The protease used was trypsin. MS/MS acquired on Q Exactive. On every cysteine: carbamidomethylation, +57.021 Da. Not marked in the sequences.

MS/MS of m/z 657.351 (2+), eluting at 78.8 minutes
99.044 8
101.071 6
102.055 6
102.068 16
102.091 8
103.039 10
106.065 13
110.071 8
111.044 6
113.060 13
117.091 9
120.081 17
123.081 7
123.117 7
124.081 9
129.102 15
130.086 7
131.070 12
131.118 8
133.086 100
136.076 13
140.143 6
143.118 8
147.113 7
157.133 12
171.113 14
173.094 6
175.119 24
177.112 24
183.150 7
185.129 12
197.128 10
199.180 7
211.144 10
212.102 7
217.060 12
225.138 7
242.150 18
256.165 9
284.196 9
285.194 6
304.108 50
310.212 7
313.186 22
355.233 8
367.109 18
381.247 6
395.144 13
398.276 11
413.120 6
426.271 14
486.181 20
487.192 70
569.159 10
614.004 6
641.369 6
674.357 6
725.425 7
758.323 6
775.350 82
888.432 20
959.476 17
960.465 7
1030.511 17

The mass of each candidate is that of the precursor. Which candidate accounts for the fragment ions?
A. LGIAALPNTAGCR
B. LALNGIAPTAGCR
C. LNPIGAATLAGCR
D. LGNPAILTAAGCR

The answer is A. The counts of b and y ions that match are 9 for A, 2 for B, 1 for C and 2 for D.

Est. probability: 99%
What each peak is:
  775.350 y7
  175.119 y1
  313.186 internal GIAA
  888.432 y8
  242.150 internal GIA
  1030.511 y10
  959.476 y9
  426.271 b5
  171.113 b2
  398.276 a5
  284.196 b3
  256.165 internal IAA
  355.233 b4
  143.118 a2
  758.323 y7-17